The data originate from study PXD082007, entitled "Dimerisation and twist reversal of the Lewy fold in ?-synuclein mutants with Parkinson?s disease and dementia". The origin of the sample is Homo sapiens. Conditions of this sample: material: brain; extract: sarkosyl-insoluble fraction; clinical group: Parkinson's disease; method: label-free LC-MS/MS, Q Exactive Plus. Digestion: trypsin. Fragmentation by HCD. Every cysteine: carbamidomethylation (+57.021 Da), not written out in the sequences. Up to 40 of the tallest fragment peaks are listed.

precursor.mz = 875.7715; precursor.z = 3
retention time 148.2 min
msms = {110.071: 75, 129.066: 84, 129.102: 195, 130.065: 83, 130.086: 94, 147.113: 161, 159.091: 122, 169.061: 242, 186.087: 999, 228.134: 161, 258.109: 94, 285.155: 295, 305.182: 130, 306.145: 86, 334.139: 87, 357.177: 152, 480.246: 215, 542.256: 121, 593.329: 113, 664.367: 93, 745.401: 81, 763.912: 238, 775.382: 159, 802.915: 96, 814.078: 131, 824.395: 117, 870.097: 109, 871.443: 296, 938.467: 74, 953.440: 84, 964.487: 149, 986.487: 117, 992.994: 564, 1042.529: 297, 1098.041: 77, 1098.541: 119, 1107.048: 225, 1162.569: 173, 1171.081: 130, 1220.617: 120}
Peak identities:
Imm-H: 110.071
internal-AG: 129.066
y1-18: 129.102
y1-17: 130.086
y1: 147.113
Imm-W: 159.091
b2-17: 169.061
b2: 186.087
internal-QV: 228.134
internal-QE: 258.109
b3: 285.155
y3: 305.182
internal-VQE: 357.177
b5: 542.256
y15^2+: 745.401
y16^2+: 802.915
y23^3+: 814.078
precursor-17^3+: 870.097
y17^2+: 871.443
b17^2+: 938.467
y18^2+: 964.487
b19-18^2+: 986.487
y19^2+: 992.994
y20^2+: 1042.529
y21-18^2+: 1098.041
y21-17^2+: 1098.541
y21^2+: 1107.048
y22-17^2+: 1162.569
y22^2+: 1171.081
y23^2+: 1220.617
Candidate peptides: {"GQVQEVGWHDVAGWLGRGGSMLGTK": "high, 99%"}
Elemental formula: C115H177N35O34S
Precursor mass error: +0.3 ppm
Cleavages seen: 12 of 24
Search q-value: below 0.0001
From protein: ATP-dependent 6-phosphofructokinase, liver type (PFKL, P17858)
Organism: Homo sapiens
Order not shown by the fragments: G1-Q2, V11-R17, G18-L22, G23-T24